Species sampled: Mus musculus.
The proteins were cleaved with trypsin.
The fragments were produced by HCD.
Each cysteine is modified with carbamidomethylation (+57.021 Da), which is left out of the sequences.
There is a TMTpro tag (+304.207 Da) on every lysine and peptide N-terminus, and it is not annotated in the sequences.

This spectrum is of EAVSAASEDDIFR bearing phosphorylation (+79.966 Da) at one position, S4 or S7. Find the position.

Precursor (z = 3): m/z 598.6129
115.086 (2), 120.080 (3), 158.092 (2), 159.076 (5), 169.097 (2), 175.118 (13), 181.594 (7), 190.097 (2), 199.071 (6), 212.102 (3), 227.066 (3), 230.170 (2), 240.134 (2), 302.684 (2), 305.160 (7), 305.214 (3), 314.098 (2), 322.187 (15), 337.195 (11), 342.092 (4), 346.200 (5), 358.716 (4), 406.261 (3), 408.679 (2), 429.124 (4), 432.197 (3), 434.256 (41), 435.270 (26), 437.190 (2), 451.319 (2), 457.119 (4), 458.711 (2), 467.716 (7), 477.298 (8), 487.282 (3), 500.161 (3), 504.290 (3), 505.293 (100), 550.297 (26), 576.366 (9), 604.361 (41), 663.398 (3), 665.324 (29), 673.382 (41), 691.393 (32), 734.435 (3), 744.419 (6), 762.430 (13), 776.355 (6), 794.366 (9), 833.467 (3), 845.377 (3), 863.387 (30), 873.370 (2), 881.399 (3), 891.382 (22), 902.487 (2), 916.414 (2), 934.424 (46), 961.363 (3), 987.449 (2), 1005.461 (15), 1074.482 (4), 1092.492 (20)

The signal assigned to b4+ at 691.393, b5+ at 762.430 and y7+ at 961.363 is compatible with S7 and not with S4. EAVSAAS[Phospho]EDDIFR, modified at S7.

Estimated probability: 0.99
Annotated peaks: 120.08 (F immonium), 158.09 (y1-NH3+), 159.08 (int(SA)), 175.12 (y1+), 305.16 (y2-NH3+), 305.21 (tag ion), 322.19 (y2+), 406.26 (a1+), 432.20 (y7-H3PO4++), 434.26 (b1+), 435.27 (y3+), 467.72 (y8-H3PO4++), 477.30 (a2+), 487.28 (b2-H2O+), 505.29 (b2+), 550.30 (y4+), 576.37 (a3+), 604.36 (b3+), 663.40 (a4+), 665.32 (y5+), 673.38 (b4-H2O+), 691.39 (b4+), 734.44 (a5+), 744.42 (b5-H2O+), 762.43 (b5+), 776.36 (y6-H2O+), 794.37 (y6+), 833.47 (b6+), 863.39 (y7-H3PO4+), 902.49 (b7-H3PO4+), 934.42 (y8-H3PO4+), 961.36 (y7+), 1005.46 (y9-H3PO4+), 1092.49 (y10-H3PO4+)